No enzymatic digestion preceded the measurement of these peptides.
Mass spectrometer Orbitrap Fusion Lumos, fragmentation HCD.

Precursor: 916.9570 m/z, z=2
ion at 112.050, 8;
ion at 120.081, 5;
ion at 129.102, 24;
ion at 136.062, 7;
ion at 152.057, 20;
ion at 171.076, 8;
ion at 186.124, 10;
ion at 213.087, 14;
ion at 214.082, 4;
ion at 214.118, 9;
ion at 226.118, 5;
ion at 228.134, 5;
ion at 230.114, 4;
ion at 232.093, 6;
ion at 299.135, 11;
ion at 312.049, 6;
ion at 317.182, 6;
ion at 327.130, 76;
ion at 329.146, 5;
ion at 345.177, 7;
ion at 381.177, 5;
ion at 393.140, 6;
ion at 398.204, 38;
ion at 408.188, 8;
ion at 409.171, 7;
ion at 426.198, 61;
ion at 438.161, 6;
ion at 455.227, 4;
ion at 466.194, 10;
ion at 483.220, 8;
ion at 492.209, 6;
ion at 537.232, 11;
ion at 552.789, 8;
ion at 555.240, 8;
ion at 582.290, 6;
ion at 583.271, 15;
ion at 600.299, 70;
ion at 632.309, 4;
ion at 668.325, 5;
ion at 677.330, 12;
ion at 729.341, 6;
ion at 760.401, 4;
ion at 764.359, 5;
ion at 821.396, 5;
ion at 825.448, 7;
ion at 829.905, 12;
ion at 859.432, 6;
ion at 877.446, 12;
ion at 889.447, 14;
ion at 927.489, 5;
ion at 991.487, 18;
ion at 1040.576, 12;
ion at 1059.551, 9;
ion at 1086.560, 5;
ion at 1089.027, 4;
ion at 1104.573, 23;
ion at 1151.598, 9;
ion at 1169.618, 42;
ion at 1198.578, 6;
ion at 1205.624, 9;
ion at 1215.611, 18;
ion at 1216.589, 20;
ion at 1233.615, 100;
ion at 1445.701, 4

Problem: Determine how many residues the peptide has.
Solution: It contains 18 residues.

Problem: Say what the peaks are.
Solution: 600.299 = y6 | 729.341 = y7 +E | 232.093 = b3 +SSG | 345.177 = b4 +L | 677.330 = b7 +KGM(+15.99) | 764.359 = b8 +S | 877.446 = b9 +L | 991.487 = b10 +N | 1104.573 = b11 +L | 552.789 = b11^2 | 1233.615 = b12 +E | 1445.701 = b14 +PD | 829.905 = b16^2 +NV | 582.290 = y6-18 | 583.271 = y6-17 | 214.082 = b3-18 | 859.432 = b9-18 | 927.489 = b10-64 | 1040.576 = b11-64 | 1086.560 = b11-18 | 1169.618 = b12-64 | 1215.611 = b12-18 | 1216.589 = b12-17 | 821.396 = b16-17^2 | 317.182 = a4 | 1205.624 = a12 | 186.124 = KG internal | 213.087 = PD internal | 214.118 = NV internal | 228.134 = LN internal | 327.130 = PDN internal | 329.146 = DNV internal | 426.198 = PDNV internal | 483.220 = PDNVG internal

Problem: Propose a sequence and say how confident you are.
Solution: SSGLKGM(+15.99)SLNLEPDNVGV (99%)